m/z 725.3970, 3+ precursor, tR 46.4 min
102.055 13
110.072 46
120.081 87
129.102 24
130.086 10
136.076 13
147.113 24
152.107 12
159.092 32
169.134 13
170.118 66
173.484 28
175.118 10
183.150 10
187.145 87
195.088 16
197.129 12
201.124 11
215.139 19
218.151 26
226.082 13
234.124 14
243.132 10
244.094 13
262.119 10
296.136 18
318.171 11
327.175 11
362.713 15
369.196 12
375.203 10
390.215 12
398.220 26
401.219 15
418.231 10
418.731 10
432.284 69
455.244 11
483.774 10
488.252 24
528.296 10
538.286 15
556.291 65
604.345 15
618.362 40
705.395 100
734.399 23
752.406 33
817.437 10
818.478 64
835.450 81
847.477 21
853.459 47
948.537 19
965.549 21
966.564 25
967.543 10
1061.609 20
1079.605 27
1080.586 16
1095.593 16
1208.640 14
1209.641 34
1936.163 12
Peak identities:
147.113  y1 +K
218.151  y2 +A
432.284  y3 +K[hydroxyisobutyryl]
618.362  y4 +W
705.395  y5 +S
818.478  y6 +L
965.549  y7 +F
1079.605  y8 +N
1208.640  y9 +E
398.220  b3 +LFH
455.244  b4 +G
556.291  b5 +T
327.175  b6^2+ +P
752.406  b7 +V
853.459  b8 +T
483.774  b9^2+ +I
1095.593  b10 +E
1209.641  b11 +N
129.102  y1-H2O
130.086  y1-NH3
201.124  y2-NH3
538.286  b5-H2O
318.171  b6-H2O^2+
734.399  b7-H2O
835.450  b8-H2O
418.231  b8-H2O^2+
948.537  b9-H2O
528.296  a5
169.134  internal PV-CO
187.145  internal TI-CO
195.088  internal HG
197.129  internal PV
215.139  internal TI
226.082  internal EN-H2O
234.124  internal NF-CO
243.132  internal IE
244.094  internal EN
262.119  internal NF
296.136  internal HGT
375.203  internal NFL
401.219  internal WK[hydroxyisobutyryl]
488.252  internal SWK[hydroxyisobutyryl]
102.055  immonium E
110.072  immonium H
120.081  immonium F
159.092  immonium W
418.731  b8-H2O^2+ 13C
Top candidate: LFHGTPVTIENFLSWK[hydroxyisobutyryl]AK 0.90
Modified residues: hydroxyisobutyrylation on K16
Formula: C104H156N24O27
Precursor mass error: +5.5 ppm
Explained intensity: 81%
Bonds covered: 15 of 17
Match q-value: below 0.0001
Source protein: RWD domain-containing protein 1 (Rwdd1, Q9CQK7)
Location: 140-157
Precursor neutral mass: 2173.169 Da

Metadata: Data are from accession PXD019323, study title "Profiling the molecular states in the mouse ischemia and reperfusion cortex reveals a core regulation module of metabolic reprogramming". The analysed material came from Mus musculus. Peptides were produced with trypsin as the protease. The instrument was Q Exactive Plus, and the fragmentation method was HCD.